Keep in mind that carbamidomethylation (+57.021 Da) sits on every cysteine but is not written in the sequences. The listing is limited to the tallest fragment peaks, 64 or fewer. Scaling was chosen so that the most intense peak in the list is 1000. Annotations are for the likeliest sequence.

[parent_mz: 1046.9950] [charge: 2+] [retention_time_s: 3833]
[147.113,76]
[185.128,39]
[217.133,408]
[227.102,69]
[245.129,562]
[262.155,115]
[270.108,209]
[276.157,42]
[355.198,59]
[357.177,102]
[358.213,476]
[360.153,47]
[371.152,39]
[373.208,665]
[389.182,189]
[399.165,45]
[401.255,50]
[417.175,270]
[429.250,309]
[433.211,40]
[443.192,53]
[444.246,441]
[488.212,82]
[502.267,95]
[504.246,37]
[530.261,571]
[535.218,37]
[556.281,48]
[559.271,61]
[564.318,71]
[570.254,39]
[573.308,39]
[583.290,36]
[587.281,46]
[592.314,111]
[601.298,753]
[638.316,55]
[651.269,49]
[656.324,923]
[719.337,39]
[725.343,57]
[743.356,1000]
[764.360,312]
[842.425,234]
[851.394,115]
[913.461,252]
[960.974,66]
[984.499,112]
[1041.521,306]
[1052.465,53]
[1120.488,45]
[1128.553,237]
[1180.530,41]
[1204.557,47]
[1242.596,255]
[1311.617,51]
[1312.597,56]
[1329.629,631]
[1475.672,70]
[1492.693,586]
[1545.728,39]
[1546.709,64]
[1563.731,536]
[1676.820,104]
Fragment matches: 147.113 (y1 +K), 276.157 (y2 +E), 373.208 (y3 +P), 444.246 (y4 +A), 559.271 (y5 +D), 656.324 (y6 +P), 743.356 (y7 +S), 842.425 (y8 +V), 913.461 (y9 +A), 984.499 (y10 +A), 1041.521 (y11 +G), 1128.553 (y12 +S), 1242.596 (y13 +N), 1329.629 (y14 +S), 1492.693 (y15 +Y), 1563.731 (y16 +A), 1676.820 (y17 +L), 960.974 (y19++ +PF), 270.108 (b3 +GDP), 417.175 (b4 +F), 530.261 (b5 +L), 601.298 (b6 +A), 764.360 (b7 +Y), 851.394 (b8 +S), 1052.465 (b10 +NS), 1180.530 (b12 +GA), 355.198 (y3-H2O), 638.316 (y6-H2O), 725.343 (y7-H2O), 1311.617 (y14-H2O), 1312.597 (y14-NH3), 1475.672 (y15-NH3), 1545.728 (y16-H2O), 1546.709 (y16-NH3), 399.165 (b4-H2O), 583.290 (b6-H2O), 389.182 (a4), 502.267 (a5), 185.128 (int LA), 217.133 (int PF-CO), 227.102 (int PE), 245.129 (int PF), 358.213 (int PFL), 360.153 (int DPF), 429.250 (int PFLA), 592.314 (int PFLAY)
Match: GDPFLAYSNSGAAVSPDAPEK - very high, 99%
Modified residues: none; Molecular formula: C92H137N23O33; Calculated monoisotopic mass: 2091.9749 Da; Backbone bonds with an ion: 19 of 20; Source protein: Dihydroflavonol-4-reductase (Esi_0017_0193, D7FMQ6); Order taken from the database: G1-D2

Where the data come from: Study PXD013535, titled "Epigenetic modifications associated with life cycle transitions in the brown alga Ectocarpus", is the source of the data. The sample is from Ectocarpus siliculosus. Sample details: strain: Ec32; material: histones from isolated nuclei; extract: acid-extracted histones, SDS-PAGE gel band, protease digest. enzyme=trypsin. Note that the data were acquired on Q Exactive HF-X with HCD fragmentation.